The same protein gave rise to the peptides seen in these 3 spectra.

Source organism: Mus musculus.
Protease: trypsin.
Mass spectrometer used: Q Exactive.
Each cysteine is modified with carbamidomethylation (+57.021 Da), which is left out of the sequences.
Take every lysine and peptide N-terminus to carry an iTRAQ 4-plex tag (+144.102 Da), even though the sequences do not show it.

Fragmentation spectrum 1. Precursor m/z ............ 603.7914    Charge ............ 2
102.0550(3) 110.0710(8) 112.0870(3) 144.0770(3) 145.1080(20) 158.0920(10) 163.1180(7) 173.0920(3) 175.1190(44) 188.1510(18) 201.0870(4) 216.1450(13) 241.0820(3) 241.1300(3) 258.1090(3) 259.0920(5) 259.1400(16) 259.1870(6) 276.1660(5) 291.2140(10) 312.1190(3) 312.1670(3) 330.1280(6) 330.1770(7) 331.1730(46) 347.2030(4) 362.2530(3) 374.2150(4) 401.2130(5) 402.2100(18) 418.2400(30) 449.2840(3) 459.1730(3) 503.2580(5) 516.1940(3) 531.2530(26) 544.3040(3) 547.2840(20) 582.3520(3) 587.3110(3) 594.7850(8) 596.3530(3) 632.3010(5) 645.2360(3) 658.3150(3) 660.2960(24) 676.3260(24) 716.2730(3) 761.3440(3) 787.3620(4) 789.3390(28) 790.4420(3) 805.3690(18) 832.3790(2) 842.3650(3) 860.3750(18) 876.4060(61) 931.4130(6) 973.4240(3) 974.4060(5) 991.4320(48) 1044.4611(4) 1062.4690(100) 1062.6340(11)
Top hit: ADAEEEAATR [secure]
Assigned peaks:
102.06,Imm-E
112.09,Imm-R-NH3
145.11,intact tag
158.09,y1-NH3
173.09,internal-AT
175.12,y1
188.15,a1
201.09,internal-AE
216.15,b1
241.08,internal-EE-H2O
259.09,internal-EE
259.14,y2-NH3
276.17,y2
312.12,internal-AEE-H2O
330.13,internal-AEE
330.18,y3-NH3
331.17,b2
347.20,y3
374.22,a3
401.21,y4-NH3
402.21,b3
418.24,y4
459.17,internal-AEEE
503.26,a4
531.25,b4
547.28,y5
594.79,precursor-H2O 2+
632.30,a5
658.32,y6-H2O
660.30,b5
676.33,y6
761.34,a6
787.36,y7-H2O
789.34,b6
805.37,y7
832.38,a7
842.37,b7-H2O
860.38,b7
876.41,y8
931.41,b8
973.42,y9-H2O
974.41,y9-NH3
991.43,y9

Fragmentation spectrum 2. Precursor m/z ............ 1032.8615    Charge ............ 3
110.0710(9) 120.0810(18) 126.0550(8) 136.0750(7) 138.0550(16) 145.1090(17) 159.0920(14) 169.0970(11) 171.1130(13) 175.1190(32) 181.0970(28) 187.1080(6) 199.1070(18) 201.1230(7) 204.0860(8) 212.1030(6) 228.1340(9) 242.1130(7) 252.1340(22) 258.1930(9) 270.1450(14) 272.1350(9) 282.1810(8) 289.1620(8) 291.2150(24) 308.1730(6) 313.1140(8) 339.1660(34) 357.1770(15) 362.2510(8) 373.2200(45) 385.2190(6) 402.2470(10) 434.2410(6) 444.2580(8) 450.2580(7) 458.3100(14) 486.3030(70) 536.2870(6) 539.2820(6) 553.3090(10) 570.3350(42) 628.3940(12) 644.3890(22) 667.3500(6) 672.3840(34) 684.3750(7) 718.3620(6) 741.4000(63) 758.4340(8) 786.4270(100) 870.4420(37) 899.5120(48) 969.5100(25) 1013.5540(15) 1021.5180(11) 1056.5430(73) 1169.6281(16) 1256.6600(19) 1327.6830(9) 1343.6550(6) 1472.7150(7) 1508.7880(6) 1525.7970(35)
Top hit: LDLWNLNNDTEVPTASISVEGNPALNR [secure]
Assigned peaks:
145.11,intact tag
159.09,Imm-W
169.10,internal-PA
171.11,internal-PT-CO
175.12,y1
181.10,internal-PT-H2O
187.11,internal-SV
199.11,internal-PT
201.12,internal-SI
212.10,internal-NP
228.13,internal-NL
252.13,internal-PTA-H2O
258.19,b1
270.15,internal-PTA
272.14,y2-NH3
282.18,internal-PAL
289.16,y2
357.18,internal-PTAS
373.22,b2
385.22,y3-NH3
402.25,y3
458.31,a3
486.30,b3
553.31,y5-NH3
570.34,y5
644.39,a4
667.35,y6-NH3
672.38,b4
684.38,y6
741.40,y7
758.43,a5
786.43,b5
870.44,y8
899.51,b6
969.51,y9
1013.55,b7
1056.54,y10
1169.63,y11
1256.66,y12
1472.72,b11
1525.80,y15

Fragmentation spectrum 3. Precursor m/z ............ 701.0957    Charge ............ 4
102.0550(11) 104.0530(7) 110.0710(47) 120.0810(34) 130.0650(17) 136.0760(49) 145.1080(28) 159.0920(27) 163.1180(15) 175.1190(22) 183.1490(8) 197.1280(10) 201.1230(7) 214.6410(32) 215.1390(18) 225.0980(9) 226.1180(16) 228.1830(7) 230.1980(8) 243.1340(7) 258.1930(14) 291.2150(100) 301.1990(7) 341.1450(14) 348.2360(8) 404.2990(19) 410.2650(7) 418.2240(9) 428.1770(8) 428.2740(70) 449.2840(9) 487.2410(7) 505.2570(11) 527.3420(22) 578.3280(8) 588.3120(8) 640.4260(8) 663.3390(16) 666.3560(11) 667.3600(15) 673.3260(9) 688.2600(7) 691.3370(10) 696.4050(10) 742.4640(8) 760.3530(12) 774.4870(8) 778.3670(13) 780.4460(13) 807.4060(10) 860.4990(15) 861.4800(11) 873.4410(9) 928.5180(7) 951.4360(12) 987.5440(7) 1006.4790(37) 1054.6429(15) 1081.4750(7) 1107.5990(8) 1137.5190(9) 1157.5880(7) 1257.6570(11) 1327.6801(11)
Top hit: ICSWSLDMLSHPQDSMELVHK [secure]
Assigned peaks:
102.06,Imm-E
104.05,Imm-M
110.07,Imm-H
145.11,intact tag
159.09,Imm-W
201.12,internal-SL
214.64,y2 2+
215.14,internal-EL-CO
225.10,internal-SH
226.12,internal-PQ
230.20,a1
243.13,internal-EL
258.19,b1
291.22,y1
341.15,internal-PQD
410.27,y2-H2O
418.22,b2
428.18,internal-PQDS
428.27,y2
487.24,b3-H2O
505.26,b3
527.34,y3
640.43,y4
663.34,a4
673.33,b4-H2O
688.26,internal-PQDSME
691.34,b4
760.35,b5-H2O
778.37,b5
873.44,b6-H2O
951.44,b15 2+
987.54,y7
1006.48,b7
1081.48,b17 2+
1137.52,b8
1327.68,y10

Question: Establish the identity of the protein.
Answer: Cytoplasmic dynein 1 intermediate chain 2 (Dync1i2, O88487).

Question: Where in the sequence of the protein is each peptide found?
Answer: ICSWSLDMLSHPQDSMELVHK (381-401), LDLWNLNNDTEVPTASISVEGNPALNR (523-549), ADAEEEAATR (600-609).

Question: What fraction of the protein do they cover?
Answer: Coverage by residue: 58 of 612 (9%).